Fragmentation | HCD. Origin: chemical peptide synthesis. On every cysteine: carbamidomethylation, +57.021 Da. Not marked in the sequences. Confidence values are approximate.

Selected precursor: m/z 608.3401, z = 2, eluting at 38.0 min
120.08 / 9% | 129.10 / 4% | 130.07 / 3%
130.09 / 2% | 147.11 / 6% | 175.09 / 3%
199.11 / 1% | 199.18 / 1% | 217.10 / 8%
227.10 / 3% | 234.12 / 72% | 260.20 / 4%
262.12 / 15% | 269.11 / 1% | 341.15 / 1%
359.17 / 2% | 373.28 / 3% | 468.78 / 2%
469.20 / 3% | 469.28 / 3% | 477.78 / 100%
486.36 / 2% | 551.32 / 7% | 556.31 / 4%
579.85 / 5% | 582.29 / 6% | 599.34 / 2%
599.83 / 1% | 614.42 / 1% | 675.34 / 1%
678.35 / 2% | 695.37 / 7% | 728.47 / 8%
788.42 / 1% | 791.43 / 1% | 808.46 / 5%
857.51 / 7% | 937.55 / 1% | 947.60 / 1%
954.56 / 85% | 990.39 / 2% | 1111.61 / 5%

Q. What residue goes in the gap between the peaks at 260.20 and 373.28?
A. Observed 113.08, residue mass 113.08, matched to leucine or isoleucine (L/I).

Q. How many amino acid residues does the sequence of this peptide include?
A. It has 10 residues.

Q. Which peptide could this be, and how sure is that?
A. NFPENQILIK
Estimated probability: 0.99

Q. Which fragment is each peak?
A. 147.11 = y1 +K, 260.20 = y2 +I, 373.28 = y3 +L, 486.36 = y4 +I, 614.42 = y5 +Q, 728.47 = y6 +N, 857.51 = y7 +E, 954.56 = y8 +P, 477.78 = y8^2, 551.32 = y9^2 +F, 262.12 = b2 +NF, 359.17 = b3 +P, 129.10 = y1-H2O, 130.09 = y1-NH3, 468.78 = y8-H2O^2, 469.28 = y8-NH3^2, 234.12 = a2, 599.34 = prec-H2O^2, 199.11 = internal PE-CO, 227.10 = internal PE, 341.15 = internal PEN, 469.20 = internal PENQ, 582.29 = internal PENQI, 695.37 = internal PENQIL, 120.08 = immonium F

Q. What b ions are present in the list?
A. b2 and b3.

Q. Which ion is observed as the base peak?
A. m/z 477.78 = y8^2; the last 8 residues (PENQILIK), charge 2+.